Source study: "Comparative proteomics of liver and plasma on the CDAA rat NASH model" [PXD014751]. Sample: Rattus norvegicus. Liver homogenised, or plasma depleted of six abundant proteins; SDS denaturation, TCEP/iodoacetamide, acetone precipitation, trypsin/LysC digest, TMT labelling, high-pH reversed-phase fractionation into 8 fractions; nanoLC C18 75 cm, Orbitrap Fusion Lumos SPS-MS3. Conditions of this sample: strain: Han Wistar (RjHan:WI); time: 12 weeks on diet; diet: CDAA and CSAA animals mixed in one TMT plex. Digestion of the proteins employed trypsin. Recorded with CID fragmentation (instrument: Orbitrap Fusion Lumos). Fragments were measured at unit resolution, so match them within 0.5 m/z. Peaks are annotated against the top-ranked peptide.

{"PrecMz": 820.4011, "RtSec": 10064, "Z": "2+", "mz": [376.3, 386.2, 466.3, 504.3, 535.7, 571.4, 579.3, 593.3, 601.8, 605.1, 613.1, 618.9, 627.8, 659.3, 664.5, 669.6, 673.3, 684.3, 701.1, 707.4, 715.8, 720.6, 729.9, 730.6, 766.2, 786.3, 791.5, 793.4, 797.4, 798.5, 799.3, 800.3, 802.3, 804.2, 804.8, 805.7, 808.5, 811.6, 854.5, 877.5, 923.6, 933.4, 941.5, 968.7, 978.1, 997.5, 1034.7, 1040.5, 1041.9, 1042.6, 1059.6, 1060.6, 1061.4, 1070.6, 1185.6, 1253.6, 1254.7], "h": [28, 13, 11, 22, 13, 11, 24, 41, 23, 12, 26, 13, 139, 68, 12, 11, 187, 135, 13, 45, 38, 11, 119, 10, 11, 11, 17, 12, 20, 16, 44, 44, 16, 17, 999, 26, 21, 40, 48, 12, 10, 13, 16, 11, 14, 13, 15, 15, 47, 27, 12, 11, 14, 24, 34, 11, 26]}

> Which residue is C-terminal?
It is tyrosine (Y).

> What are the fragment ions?
579.3 -> b3 +[+229.1629]-VHL | 707.4 -> b4 +Q | 854.5 -> b5 +F | 1070.6 -> b7 +SE | 1185.6 -> b8 +D | 593.3 -> b8++ | 673.3 -> b9++ +C[+57.0215] | 729.9 -> b10++ +L | 1042.6 -> a7 | 811.6 -> p-H2O++

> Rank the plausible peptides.
[+229.1629]-VHLQFSEDC[+57.0215]LY
Match confidence: 99%

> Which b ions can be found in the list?
b3, b4, b5, b7, b8, b9 and b10.

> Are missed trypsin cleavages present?
No.